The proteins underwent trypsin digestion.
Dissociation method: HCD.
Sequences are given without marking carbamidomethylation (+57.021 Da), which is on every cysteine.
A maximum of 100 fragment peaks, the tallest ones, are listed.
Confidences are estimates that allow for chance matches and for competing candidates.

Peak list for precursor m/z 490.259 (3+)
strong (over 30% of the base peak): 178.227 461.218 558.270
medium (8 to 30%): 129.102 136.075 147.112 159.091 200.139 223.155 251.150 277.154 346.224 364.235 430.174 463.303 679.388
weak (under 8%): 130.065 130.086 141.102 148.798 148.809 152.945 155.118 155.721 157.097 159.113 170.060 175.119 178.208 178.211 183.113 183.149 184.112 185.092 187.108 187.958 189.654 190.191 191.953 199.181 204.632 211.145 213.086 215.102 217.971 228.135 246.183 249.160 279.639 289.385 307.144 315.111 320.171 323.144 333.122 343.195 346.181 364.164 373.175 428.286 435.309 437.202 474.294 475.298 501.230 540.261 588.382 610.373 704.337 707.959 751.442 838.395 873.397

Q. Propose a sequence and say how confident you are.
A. HLLVFSVDPPGCK [99%]

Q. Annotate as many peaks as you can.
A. y1-H2O = 129.102, y1-NH3 = 130.086, y1 = 147.112, a2 = 223.155, b2 = 251.150, y5²⁺ = 279.639, y2 = 307.144, internal PGC = 315.111, b3-H2O = 346.224, y3 = 364.164, b3 = 364.235, a4 = 435.309, y4 = 461.218, b4 = 463.303, y5 = 558.270, b5 = 610.373, b6-H2O = 679.388